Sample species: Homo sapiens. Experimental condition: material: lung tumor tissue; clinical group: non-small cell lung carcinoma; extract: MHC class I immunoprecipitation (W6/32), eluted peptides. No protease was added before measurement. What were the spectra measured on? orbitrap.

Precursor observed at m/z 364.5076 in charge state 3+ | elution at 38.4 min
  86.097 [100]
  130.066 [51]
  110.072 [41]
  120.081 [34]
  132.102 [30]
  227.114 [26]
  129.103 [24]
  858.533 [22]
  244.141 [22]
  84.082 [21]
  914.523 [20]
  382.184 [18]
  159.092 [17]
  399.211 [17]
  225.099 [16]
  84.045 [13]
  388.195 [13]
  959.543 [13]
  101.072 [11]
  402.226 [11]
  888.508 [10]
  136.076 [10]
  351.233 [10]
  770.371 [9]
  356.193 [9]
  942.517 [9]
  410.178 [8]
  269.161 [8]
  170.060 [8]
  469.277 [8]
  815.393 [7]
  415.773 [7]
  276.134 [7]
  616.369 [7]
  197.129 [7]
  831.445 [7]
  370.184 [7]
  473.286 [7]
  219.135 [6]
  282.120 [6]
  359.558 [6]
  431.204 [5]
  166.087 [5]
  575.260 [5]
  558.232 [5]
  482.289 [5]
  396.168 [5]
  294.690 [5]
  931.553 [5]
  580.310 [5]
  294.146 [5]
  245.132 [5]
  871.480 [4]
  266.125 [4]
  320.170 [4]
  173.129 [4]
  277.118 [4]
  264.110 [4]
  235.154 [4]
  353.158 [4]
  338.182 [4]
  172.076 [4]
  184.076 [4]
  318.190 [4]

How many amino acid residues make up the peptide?
9 residues in total.

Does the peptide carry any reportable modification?
Nope.

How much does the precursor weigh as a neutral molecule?
A neutral mass of 1090.501 Da follows from (m/z − 1.00728) × 3.

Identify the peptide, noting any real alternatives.
SRWSGSHQF
Confidence: 90%
Competing matches: none

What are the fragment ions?
ion	m/z
immonium Q-NH3	84.045
immonium Q	101.072
immonium H	110.072
immonium F	120.081
immonium W	159.092
y1	166.087
b2-NH3	227.114
b2	244.141
internal GSH-H2O	264.110
y2-H2O	276.134
y2-NH3	277.118
internal GSH	282.120
y2	294.146
internal SHQ	353.158
a3	402.226
internal GSHQ	410.178
y3	431.204
y5-NH3	558.232
y5	575.260

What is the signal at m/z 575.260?
You are looking at y5 at m/z 575.260, which corresponds to the last 5 residues (GSHQF), charge 1+.

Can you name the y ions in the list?
y1, y2, y3 and y5.

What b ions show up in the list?
b2.

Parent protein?
Serine/threonine-protein kinase B-raf (BRAF, P15056), residues 602 to 610.